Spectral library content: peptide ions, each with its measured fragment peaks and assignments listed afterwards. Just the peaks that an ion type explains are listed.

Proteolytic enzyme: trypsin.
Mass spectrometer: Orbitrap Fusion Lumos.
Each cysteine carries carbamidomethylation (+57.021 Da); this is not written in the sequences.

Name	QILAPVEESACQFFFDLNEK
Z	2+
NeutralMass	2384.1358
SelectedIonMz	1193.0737
m/e,Relative [%],ion
101.0707,10.79,a1
120.0804,11.51,F immonium
129.1018,8.67,y1-H2O
147.1126,11.44,y1
169.1333,47.51,internal PV-CO
197.1284,54.69,internal PV
214.1547,100.00,a2
224.1390,21.29,b2-H2O
242.1495,68.51,b2
258.1447,13.26,y2-H2O
276.1571,8.82,y2
289.0938,12.76,internal CQ
326.1703,32.45,internal PVE
337.2226,28.25,b3-H2O
338.2049,42.75,b3-NH3
355.2338,53.03,b3
373.1726,12.49,y3-NH3
390.1970,29.17,y3
397.2076,17.53,internal APVE
408.2543,26.93,b4-H2O
410.1712,11.29,internal FFD
426.2729,10.44,b4
436.1659,9.13,internal CQF
455.2152,27.27,internal PVEE
503.2796,26.78,y4
542.2468,11.83,internal PVEES
613.2815,11.47,internal PVEESA
618.3080,25.39,y5
765.3763,30.62,y6
912.4421,40.48,y7
1059.5105,27.69,y8
1170.5436,8.70,y9-NH3
1347.6038,15.33,y10
END
Probability: 0.99

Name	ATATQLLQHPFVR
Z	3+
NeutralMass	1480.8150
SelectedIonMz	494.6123
m/e,Relative [%],ion
101.0710,10.69,Q immonium
110.0710,11.14,H immonium
145.0971,41.58,a2
155.0814,28.76,b2-H2O
173.0920,29.39,b2
175.1189,12.43,y1
214.1549,5.18,internal QL-CO
226.1185,12.41,b3-H2O
230.1133,20.14,internal TQ
242.1497,5.74,internal QL
283.1399,12.00,internal ATQ-H2O
301.1503,9.77,internal ATQ
343.1969,11.25,internal TQL
355.2340,4.88,internal QLL
383.7052,7.04,y6-NH3^2+
414.2346,9.66,internal ATQL
421.2545,6.12,y3
501.2825,5.20,y4-NH3
518.3079,100.00,y4
655.3677,78.61,y5
766.4039,6.98,y6-NH3
783.4258,56.84,y6
896.5092,67.04,y7
1009.5925,61.96,y8
1120.6294,36.40,y9-NH3
1137.6498,15.61,y9
1238.6991,33.69,y10
1291.7264,20.54,y11-H2O
1392.7842,4.55,y12-H2O
END
Probability: 0.99

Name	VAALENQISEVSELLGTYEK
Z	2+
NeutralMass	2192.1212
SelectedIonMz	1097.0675
m/e,Relative [%],ion
143.1177,12.83,a2
157.1333,13.55,internal AL-CO
171.1126,52.34,b2
185.1282,13.98,internal AL
242.1494,87.26,b3
243.1080,19.91,internal NQ
243.1334,10.40,internal LE
256.1649,12.66,internal AAL
258.1441,13.51,y2-H2O
276.1559,16.89,y2
327.2380,17.66,a4
330.1649,12.39,internal ISE
354.1399,11.18,internal ENQ-H2O
355.2342,13.55,b4
372.1484,13.87,internal ENQ
385.2089,16.72,internal AALE
439.2134,43.14,y3
485.2314,13.44,internal LENQ
540.2650,32.03,y4
581.2901,13.88,b6-NH3
597.2877,96.48,y5
709.3514,14.05,b7-NH3
710.3690,68.65,y6
726.3752,26.46,b7
823.4526,41.09,y7
952.4952,18.09,y8
1039.5283,68.31,y9
1138.5962,33.59,y10
1267.6365,18.86,y11
1336.6562,13.50,y12-H2O
1354.6729,100.00,y12
1467.7506,35.86,y13
END
Probability: 0.99

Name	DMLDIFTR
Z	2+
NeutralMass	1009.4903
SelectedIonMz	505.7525
m/e,Relative [%],ion
104.0526,3.14,M immonium
120.0808,3.34,F immonium
175.1187,13.40,y1
201.1233,4.80,internal LD-CO
219.0794,100.00,a2
229.0642,4.17,b2-H2O
229.1172,5.33,internal LD
247.0739,33.13,b2
259.1398,5.37,y2-NH3
276.1668,4.95,y2
360.1580,4.92,b3
406.2090,5.31,y3-NH3
423.2338,26.90,y3
475.1888,3.12,b4
536.3194,58.30,y4
651.3454,93.02,y5
764.4280,99.32,y6
END
Probability: 0.99

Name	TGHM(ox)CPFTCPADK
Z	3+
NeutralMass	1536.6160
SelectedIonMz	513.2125
m/e,Relative [%],ion
110.0710,28.05,H immonium
120.0805,19.42,F immonium
129.1021,37.60,y1-H2O
130.0861,29.69,y1-NH3
133.0428,12.70,C(cam) immonium
147.1126,48.19,y1
262.0862,13.04,internal TC
262.1381,20.42,y2
284.1232,14.84,internal PAD
296.1354,10.12,b3
430.2288,100.00,y4
539.2029,10.88,b5-CH4SO
575.2010,12.14,a5
590.2581,27.22,y5
603.1984,47.12,b5
691.3053,64.70,y6
700.2497,13.81,b6
838.3782,12.60,y7
END
Probability: 0.99

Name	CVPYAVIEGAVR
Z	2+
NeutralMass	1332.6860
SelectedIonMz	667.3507
m/e,Relative [%],ion
133.0428,3.12,a1
136.0756,1.10,Y immonium
175.1188,3.10,y1
232.1111,55.32,a2
233.1304,12.45,internal PY-CO
260.1062,9.17,b2
261.1235,9.67,internal PY
332.1603,13.67,internal PYA
402.2450,7.97,y4
431.2285,6.51,internal VPYA
531.2878,7.86,y5
544.3149,1.01,internal PYAVI
644.3715,17.82,y6
743.4402,15.44,y7
814.4764,31.05,y8
977.5402,16.04,y9
1057.5754,1.11,y10-NH3
1074.5920,100.00,y10
END
Probability: 0.99